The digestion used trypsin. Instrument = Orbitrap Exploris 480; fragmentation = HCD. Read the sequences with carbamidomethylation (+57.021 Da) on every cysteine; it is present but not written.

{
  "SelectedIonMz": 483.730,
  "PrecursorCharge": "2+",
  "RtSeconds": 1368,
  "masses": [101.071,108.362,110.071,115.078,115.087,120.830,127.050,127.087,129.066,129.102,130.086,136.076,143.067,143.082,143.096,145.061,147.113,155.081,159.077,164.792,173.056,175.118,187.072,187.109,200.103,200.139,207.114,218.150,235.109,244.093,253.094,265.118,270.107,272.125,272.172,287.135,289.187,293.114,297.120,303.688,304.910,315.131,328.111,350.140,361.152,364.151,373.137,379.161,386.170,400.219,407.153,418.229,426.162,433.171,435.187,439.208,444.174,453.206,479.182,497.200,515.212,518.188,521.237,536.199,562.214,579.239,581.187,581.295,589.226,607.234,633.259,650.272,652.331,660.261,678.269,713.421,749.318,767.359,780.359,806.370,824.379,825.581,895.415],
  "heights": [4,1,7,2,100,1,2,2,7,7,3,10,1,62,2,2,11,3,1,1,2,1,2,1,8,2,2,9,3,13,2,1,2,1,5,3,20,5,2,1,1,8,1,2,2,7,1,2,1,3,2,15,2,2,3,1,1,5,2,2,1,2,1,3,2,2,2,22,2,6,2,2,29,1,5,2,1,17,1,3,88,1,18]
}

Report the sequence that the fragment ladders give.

Precursor neutral mass is 965.445 Da (m/z 483.730, charge state 2+).

y ladder (C-terminus first), start = water + proton (19.018):
y1 147.113: +128.095 = K
y2 218.150: +71.037 = A
y3 289.187: +71.037 = A
y4 418.229: +129.042 = E
y5 581.295: +163.066 = Y
y6 652.331: +71.036 = A
y7 767.359: +115.028 = D
y8 824.379: +57.020 = G
y9 895.415: +71.036 = A
Spacing between the final y ion and MH+: 71.04 = A

b series (read from the N-terminus; start 1.007, a proton):
b2 143.082: +142.075 = perhaps A + A
b3 200.103: +57.021 = G
b4 315.131: +115.028 = D
b5 386.170: +71.039 = A
b7 678.269: +292.099 = possibly E + Y
b8 749.318: +71.049 = A
The gap from the last b ion to the whole peptide (MH+, less water) is 199.12, which corresponds to possibly A + K

Matched to AAGDAYEAAK, 965.445 Da calc.

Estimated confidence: secure, 99%
What each peak is:
101.071,internal AG-CO
115.087,a2
129.066,internal AG
129.102,y1-H2O
130.086,y1-NH3
136.076,Y immonium
143.082,b2
145.061,internal GD-CO
147.113,y1
159.077,internal DA-CO
173.056,internal GD
187.072,internal DA
200.103,b3
200.139,y2-H2O
207.114,internal AY-CO
218.150,y2
235.109,internal AY
244.093,internal AGD
265.118,internal YE-CO
272.125,internal EAA
287.135,a4
289.187,y3
293.114,internal YE
297.120,b4-H2O
315.131,b4
364.151,internal AYE
386.170,b5
400.219,y4-H2O
407.153,internal GDAY
418.229,y4
435.187,internal AYEA
439.208,y9-H2O²⁺
581.295,y5
652.331,y6
660.261,b7-H2O
678.269,b7
749.318,b8
767.359,y7
806.370,y8-H2O
824.379,y8
895.415,y9